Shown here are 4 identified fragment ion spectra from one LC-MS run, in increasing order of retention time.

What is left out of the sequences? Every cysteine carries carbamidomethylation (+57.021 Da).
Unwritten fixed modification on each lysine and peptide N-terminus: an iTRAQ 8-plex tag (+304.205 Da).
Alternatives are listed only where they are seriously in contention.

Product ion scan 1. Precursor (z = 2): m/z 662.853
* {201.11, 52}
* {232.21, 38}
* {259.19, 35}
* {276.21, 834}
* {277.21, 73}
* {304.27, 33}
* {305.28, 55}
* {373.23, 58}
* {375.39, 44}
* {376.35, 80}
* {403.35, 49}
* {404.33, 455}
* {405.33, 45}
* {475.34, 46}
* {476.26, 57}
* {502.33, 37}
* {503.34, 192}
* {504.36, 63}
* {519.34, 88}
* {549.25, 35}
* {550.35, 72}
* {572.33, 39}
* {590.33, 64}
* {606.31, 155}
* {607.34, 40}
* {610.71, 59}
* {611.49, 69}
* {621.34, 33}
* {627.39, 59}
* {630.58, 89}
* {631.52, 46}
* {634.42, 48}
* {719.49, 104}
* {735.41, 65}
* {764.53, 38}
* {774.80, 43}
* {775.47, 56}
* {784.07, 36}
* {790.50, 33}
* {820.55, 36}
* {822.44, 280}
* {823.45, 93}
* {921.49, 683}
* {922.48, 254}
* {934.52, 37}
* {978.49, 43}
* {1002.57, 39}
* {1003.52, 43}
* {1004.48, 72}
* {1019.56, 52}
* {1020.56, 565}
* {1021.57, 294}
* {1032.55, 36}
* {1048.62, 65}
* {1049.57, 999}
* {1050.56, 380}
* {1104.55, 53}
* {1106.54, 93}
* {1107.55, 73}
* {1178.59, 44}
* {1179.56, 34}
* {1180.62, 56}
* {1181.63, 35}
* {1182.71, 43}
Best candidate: VVSETNDTR
Confidence: 99%
Molecular formula: C47[13C]7H93N16[15N]O21; Calculated monoisotopic mass: 1323.6937 Da
Explained peaks: [(1049.57, "b7"), (276.21, "y2"), (921.49, "y8"), (404.33, "b1"), (1050.56, "b7 13C"), (822.44, "y7"), (922.48, "y8 13C"), (503.34, "b2"), (606.31, "y5"), (719.49, "b4"), (823.45, "y7 13C"), (376.35, "a1"), (735.41, "y6"), (590.33, "b3"), (504.36, "b2 13C"), (373.23, "y3-H2O"), (475.34, "a2"), (405.33, "b1 13C"), (607.34, "y5 13C"), (572.33, "b3-H2O"), (934.52, "b6"), (820.55, "b5"), (1032.55, "b7-NH3"), (259.19, "y2-NH3")]

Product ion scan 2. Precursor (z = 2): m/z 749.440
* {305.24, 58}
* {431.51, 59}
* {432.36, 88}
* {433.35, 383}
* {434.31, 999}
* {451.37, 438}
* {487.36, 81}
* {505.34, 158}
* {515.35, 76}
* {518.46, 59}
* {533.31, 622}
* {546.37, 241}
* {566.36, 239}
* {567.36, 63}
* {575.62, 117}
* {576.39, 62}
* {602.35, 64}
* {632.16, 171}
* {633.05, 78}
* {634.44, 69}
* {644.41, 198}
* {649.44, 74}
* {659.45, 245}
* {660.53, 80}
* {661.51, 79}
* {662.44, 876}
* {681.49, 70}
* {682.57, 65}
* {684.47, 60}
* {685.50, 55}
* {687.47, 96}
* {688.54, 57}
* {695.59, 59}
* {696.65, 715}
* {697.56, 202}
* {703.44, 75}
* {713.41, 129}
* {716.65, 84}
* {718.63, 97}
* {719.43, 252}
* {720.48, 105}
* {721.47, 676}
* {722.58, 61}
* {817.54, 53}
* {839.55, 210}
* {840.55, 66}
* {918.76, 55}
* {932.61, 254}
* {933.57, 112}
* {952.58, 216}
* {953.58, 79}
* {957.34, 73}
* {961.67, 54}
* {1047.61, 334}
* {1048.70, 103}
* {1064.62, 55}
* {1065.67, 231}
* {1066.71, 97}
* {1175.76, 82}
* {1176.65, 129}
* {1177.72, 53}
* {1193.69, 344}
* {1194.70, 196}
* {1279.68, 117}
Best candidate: QILSADDK
Confidence: 98%
Molecular formula: C51[13C]14H112N16[15N]2O21; Calculated monoisotopic mass: 1496.8660 Da
Explained peaks: [(434.31, "y1-NH3"), (533.31, "y7 2+"), (451.37, "y1"), (433.35, "b1"), (1047.61, "b7"), (932.61, "b6"), (659.45, "b3"), (546.37, "b2"), (566.36, "y2"), (1065.67, "y7"), (952.58, "y6"), (839.55, "y5"), (933.57, "b6 13C"), (1048.70, "b7 13C"), (1066.71, "y7 13C"), (660.53, "b3 13C"), (953.58, "y6 13C"), (681.49, "y3"), (840.55, "y5 13C"), (567.36, "y2 13C"), (518.46, "a2"), (817.54, "b5")]

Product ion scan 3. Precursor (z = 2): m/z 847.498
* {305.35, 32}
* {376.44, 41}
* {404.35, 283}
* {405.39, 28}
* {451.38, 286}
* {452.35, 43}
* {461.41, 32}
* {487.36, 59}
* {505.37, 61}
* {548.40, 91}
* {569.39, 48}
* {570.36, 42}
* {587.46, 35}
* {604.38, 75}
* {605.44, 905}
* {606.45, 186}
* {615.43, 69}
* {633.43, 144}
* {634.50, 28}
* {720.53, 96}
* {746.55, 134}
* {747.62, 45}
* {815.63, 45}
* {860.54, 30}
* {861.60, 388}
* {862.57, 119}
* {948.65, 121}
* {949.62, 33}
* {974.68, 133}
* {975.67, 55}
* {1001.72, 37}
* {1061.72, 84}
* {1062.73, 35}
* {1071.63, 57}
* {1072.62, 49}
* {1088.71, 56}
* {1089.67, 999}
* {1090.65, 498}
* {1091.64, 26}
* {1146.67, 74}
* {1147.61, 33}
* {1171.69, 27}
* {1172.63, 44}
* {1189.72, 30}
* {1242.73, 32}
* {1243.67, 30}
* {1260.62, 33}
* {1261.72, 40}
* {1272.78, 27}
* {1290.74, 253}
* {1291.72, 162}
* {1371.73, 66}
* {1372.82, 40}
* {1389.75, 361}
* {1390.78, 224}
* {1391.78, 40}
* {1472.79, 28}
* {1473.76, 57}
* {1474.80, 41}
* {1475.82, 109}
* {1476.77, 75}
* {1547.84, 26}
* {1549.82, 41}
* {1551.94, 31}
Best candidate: VTQLDLDGPK
Confidence: 99%
Molecular formula: C61[13C]14H128N18[15N]2O23; Calculated monoisotopic mass: 1692.9872 Da
Explained peaks: [(1089.67, "b7"), (605.44, "y3 or a3"), (1090.65, "b7 13C"), (861.60, "b5"), (451.38, "y1"), (404.35, "b1"), (1290.74, "y9"), (1291.72, "y9 13C"), (633.43, "b3"), (746.55, "b4"), (974.68, "b6"), (948.65, "y6"), (862.57, "b5 13C"), (720.53, "y4"), (548.40, "y2"), (1061.72, "y7"), (1146.67, "b8"), (615.43, "b3-H2O"), (505.37, "b2"), (487.36, "b2-H2O"), (1071.63, "b7-H2O"), (975.67, "b6 13C"), (815.63, "y5-H2O"), (747.62, "b4 13C"), (1172.63, "y8-NH3"), (452.35, "y1 13C"), (376.44, "a1"), (1062.73, "y7 13C"), (587.46, "y3-H2O"), (949.62, "y6 13C"), (1147.61, "b8 13C"), (1189.72, "y8"), (634.50, "b3 13C"), (405.39, "b1 13C"), (1171.69, "y8-H2O"), (1272.78, "y9-H2O")]

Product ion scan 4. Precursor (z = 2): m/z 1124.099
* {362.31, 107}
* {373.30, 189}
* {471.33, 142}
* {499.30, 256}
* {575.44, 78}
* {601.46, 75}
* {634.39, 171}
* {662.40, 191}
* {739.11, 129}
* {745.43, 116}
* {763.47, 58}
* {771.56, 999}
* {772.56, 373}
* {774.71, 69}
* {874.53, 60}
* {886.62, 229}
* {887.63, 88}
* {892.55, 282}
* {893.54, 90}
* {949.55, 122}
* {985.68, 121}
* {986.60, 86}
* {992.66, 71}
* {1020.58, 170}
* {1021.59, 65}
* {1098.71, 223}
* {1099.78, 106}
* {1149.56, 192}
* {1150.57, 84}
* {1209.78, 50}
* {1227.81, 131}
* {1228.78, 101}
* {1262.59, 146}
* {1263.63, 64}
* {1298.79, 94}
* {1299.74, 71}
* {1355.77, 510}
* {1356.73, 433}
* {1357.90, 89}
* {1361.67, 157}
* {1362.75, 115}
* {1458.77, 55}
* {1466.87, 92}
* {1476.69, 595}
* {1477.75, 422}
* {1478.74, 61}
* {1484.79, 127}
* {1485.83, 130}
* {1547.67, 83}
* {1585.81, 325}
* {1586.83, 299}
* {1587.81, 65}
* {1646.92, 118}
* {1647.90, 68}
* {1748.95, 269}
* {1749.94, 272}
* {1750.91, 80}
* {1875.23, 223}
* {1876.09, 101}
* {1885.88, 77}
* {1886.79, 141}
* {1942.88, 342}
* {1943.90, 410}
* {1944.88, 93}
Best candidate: GHYTEGAELVDAVLDVVR
Confidence: 99%
Molecular formula: C92[13C]7H159N26[15N]O32; Calculated monoisotopic mass: 2246.1850 Da
Explained peaks: [(771.56, "y7"), (1476.69, "b11"), (1355.77, "y13"), (1356.73, "y13 13C"), (1477.75, "b11 13C"), (772.56, "y7 13C"), (1585.81, "y15"), (1586.83, "y15 13C"), (892.55, "b5"), (1749.94, "y16 13C"), (1748.95, "y16"), (499.30, "b2"), (886.62, "y8"), (1098.71, "y10"), (1149.56, "b8"), (662.40, "b3"), (373.30, "y3"), (634.39, "a3"), (1020.58, "b7"), (1361.67, "b10"), (1262.59, "b9"), (471.33, "a2 or y4-NH3"), (1227.81, "y11"), (1485.83, "y14 13C"), (739.11, "b11 2+"), (1484.79, "y14"), (949.55, "b6"), (985.68, "y9"), (1646.92, "b13"), (745.43, "b4-H2O"), (1362.75, "b10 13C"), (362.31, "b1"), (1099.78, "y10 13C"), (1228.78, "y11 13C"), (1298.79, "y12"), (1466.87, "y14-H2O"), (893.54, "b5 13C"), (887.63, "y8 13C"), (986.60, "y9 13C"), (1150.57, "b8 13C"), (1547.67, "b12"), (1885.88, "y17"), (601.46, "y5"), (1299.74, "y12 13C"), (992.66, "a7"), (774.71, "b12 2+"), (1647.90, "b13 13C"), (1021.59, "b7 13C"), (1263.63, "b9 13C"), (874.53, "b5-H2O"), (763.47, "b4"), (1458.77, "b11-H2O"), (1209.78, "y11-H2O")]

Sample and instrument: Material from Rattus rattus was analysed. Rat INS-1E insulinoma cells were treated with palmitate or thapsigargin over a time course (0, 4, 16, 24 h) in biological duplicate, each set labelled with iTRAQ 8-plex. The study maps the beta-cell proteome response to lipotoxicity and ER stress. Sample conditions: material: INS-1E insulinoma cells; strain: INS-1E. Proteins were cut into peptides with trypsin. Setup: LTQ Orbitrap Velos, CID. Fragment m/z values are accurate only to about 0.5.